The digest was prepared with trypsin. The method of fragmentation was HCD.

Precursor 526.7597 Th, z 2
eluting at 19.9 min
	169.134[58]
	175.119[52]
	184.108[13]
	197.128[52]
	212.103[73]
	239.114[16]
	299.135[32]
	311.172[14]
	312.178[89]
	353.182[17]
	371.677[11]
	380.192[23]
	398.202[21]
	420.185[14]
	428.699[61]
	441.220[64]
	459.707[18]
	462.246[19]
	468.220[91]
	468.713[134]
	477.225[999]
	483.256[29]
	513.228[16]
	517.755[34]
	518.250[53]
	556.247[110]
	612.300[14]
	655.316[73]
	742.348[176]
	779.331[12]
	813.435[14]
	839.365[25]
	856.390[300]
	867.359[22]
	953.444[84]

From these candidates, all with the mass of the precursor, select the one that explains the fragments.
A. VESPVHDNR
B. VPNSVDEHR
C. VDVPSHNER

Result: B, VPNSVDEHR. A count of matched b and y ions gives 3 for A, 15 for B and 3 for C.

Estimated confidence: 99%
Peaks accounted for: 175.119 [y1+ +R] | 312.178 [y2+ +H] | 441.220 [y3+ +E] | 556.247 [y4+ +D] | 655.316 [y5+ +V] | 742.348 [y6+ +S] | 371.677 [y6++] | 856.390 [y7+ +N] | 428.699 [y7++] | 953.444 [y8+ +P] | 477.225 [y8++] | 197.128 [b2+ +VP] | 311.172 [b3+ +N] | 398.202 [b4+ +S] | 612.300 [b6+ +VD] | 839.365 [y7-NH3+] | 420.185 [y7-NH3++] | 468.220 [y8-H2O++] | 468.713 [y8-NH3++] | 380.192 [b4-H2O+] | 169.134 [a2+] | 517.755 [precursor-H2O++] | 518.250 [precursor-NH3++] | 184.108 [internal PN-CO] | 212.103 [internal PN] | 299.135 [internal PNS] | 513.228 [internal PNSVD]